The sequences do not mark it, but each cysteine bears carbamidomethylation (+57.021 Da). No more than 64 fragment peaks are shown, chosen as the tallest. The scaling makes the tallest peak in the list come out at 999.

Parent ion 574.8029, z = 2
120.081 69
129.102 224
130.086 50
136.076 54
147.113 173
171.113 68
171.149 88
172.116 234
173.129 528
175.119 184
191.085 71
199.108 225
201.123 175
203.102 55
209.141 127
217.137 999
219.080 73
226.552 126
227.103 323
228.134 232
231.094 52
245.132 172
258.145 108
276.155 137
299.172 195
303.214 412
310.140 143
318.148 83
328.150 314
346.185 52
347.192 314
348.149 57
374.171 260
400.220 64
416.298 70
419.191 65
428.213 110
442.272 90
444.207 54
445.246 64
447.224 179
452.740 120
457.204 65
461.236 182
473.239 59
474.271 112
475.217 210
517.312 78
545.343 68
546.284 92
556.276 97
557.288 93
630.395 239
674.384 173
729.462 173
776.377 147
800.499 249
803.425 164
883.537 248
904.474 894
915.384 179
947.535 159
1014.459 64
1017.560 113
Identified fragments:
- 147.113: y1 +K
- 303.214: y2 +R
- 416.298: y3 +L
- 545.343: y4 +E
- 674.384: y5 +E
- 803.425: y6 +E
- 904.474: y7 +T
- 452.740: y7++
- 1017.560: y8 +I
- 245.132: b2 +MI
- 129.102: y1-H2O
- 130.086: y1-NH3
- 217.137: a2
Peptide: MITEEELRK
Confidence: confident
Bonds covered: 8 of 8
Organism: Fervidobacterium pennivorans
Stretches of unproven order: none
Likely interfering peptide: TVM[+15.9949]AVLVDKR [z=2] - y1 175.119, b2 201.123, y4 517.312, y5 630.395, y6 729.462, y7 800.499, y8 947.535

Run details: Derived from Fervidobacterium pennivorans DSM 9078. Sample conditions: strain: DSM 9078; genome: CP003260. The peptides come from proteins digested with trypsin. Mass spectrometer: Orbitrap Exploris 480.